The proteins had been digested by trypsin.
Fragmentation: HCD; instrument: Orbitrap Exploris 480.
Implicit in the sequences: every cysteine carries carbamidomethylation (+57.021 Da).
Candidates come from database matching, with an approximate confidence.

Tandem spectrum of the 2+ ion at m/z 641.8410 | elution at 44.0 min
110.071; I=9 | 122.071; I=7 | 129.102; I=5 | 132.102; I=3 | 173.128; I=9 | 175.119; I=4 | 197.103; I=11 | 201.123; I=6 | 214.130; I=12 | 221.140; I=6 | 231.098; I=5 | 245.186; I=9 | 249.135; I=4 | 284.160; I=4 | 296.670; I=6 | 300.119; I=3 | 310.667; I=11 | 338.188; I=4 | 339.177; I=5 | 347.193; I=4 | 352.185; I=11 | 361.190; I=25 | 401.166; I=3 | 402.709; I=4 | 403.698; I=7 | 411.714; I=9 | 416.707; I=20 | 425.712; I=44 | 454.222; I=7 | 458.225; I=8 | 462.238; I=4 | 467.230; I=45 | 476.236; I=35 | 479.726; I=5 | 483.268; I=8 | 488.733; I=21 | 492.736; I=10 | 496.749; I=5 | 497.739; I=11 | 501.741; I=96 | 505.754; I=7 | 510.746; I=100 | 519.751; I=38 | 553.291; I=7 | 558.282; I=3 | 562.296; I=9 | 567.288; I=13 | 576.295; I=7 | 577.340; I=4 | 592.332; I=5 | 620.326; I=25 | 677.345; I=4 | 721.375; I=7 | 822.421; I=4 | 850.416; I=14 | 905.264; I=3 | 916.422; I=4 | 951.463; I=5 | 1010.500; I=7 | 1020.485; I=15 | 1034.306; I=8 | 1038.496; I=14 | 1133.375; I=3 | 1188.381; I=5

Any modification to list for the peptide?
No, nothing to report.

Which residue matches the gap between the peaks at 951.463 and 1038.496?
Peak-to-peak difference 87.033; matches serine (S), residue mass 87.032.

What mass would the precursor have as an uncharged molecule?
1281.667 Da. Working: subtract the proton mass 1.00728 from the m/z, then multiply by 2.

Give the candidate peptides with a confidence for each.
GRPATHTETSIL - 99%

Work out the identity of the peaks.
110.07 is immonium H | 132.10 is y1+ | 173.13 is int(SI-CO) | 197.10 is b2-NH3+ | 201.12 is int(SI) | 214.13 is b2+ | 231.10 is int(TE) | 245.19 is y2+ | 310.67 is b6++ | 352.19 is b7-H2O++ | 361.19 is b7++ | 416.71 is b8-H2O++ | 425.71 is b8++ | 467.23 is b9-H2O++ | 476.24 is b9++ | 483.27 is b5+ | 510.75 is b10-H2O++ | 519.75 is b10++ | 567.29 is b11-H2O++ | 576.30 is b11++ | 592.33 is a6+ | 620.33 is b6+ | 721.38 is b7+ | 822.42 is a8+ | 850.42 is b8+ | 951.46 is b9+ | 1010.50 is a10+ | 1020.49 is b10-H2O+ | 1038.50 is b10+

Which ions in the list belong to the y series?
y1 and y2.

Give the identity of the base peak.
The identity of the m/z 510.746 peak is b10-H2O++: the first 10 residues (GRPATHTETS), charge 2+ after loss of water.